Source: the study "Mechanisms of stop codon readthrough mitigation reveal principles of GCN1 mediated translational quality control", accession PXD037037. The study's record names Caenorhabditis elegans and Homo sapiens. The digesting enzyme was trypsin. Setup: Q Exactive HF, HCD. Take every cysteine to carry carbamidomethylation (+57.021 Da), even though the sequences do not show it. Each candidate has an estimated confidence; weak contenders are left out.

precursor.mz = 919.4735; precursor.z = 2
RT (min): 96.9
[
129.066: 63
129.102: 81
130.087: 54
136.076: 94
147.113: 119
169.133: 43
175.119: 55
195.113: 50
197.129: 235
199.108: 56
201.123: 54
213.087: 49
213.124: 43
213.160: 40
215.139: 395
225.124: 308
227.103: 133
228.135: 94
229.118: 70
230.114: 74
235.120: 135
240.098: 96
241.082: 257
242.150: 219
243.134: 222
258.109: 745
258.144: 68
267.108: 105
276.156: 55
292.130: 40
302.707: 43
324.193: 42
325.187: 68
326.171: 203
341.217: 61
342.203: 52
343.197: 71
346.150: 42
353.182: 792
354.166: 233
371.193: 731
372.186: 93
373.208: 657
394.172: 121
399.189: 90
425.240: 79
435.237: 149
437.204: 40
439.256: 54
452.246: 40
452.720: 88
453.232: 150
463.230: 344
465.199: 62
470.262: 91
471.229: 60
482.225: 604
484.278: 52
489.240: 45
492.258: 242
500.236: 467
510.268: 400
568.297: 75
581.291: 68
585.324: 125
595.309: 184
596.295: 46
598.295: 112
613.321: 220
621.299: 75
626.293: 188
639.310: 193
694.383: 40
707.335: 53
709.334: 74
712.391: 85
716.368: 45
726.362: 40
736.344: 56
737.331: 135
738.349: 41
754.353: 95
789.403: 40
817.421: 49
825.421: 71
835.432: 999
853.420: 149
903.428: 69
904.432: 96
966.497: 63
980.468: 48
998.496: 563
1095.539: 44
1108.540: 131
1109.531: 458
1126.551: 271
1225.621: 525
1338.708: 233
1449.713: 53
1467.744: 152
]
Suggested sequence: ELQELVQYPVEHPEK, confident, 99%
Modifications: none
Theoretical neutral mass: 1836.9258 Da
Precursor mass error: +3.6 ppm
Share of listed intensity explained: 80%
Backbone bonds with an ion: 12 of 14
Neutral mass: 1836.932 Da
Residues whose order the peaks leave open: E1-L2, P9-V10
Peak annotations:
m/z 835.432: y7
m/z 353.182: b3-18
m/z 258.109: internal QE
m/z 371.193: b3
m/z 373.208: y3
m/z 482.225: b4-18
m/z 998.496: y8
m/z 1225.621: y10
m/z 500.236: b4
m/z 1109.531: y9-17
m/z 510.268: y4
m/z 215.139: a2
m/z 463.230: internal PVEH
m/z 225.124: b2-18
m/z 1126.551: y9
m/z 492.258: y4-18
m/z 197.129: internal PV
m/z 354.166: b3-17
m/z 1338.708: y11
m/z 243.134: b2
m/z 613.321: b5
m/z 242.150: internal LQ
m/z 326.171: internal PVE
m/z 639.310: y5
m/z 595.309: b5-18
m/z 1467.744: y12
m/z 235.120: internal HP
m/z 227.103: internal PE
m/z 1108.540: y9-18
m/z 585.324: a5
m/z 147.113: y1
m/z 267.108: internal EH
m/z 240.098: internal QE-18
m/z 228.135: internal VQ
m/z 136.076: immonium Y
m/z 470.262: internal QELV
m/z 712.391: b6
m/z 129.102: y1-18
m/z 621.299: y5-18
m/z 230.114: internal QE-28
m/z 343.197: a3
m/z 229.118: internal VE
m/z 258.144: y2-18
m/z 341.217: internal LVQ
m/z 199.108: internal PE-28
m/z 276.156: y2
m/z 201.123: internal VE-28
m/z 130.087: y1-17
m/z 484.278: internal LQEL
m/z 342.203: internal ELV
m/z 817.421: y7-18
m/z 596.295: b5-17
m/z 169.133: internal PV-28
m/z 324.193: internal ELV-18
m/z 213.160: internal LV
m/z 694.383: b6-18
m/z 292.130: internal QY
m/z 789.403: y13-18^2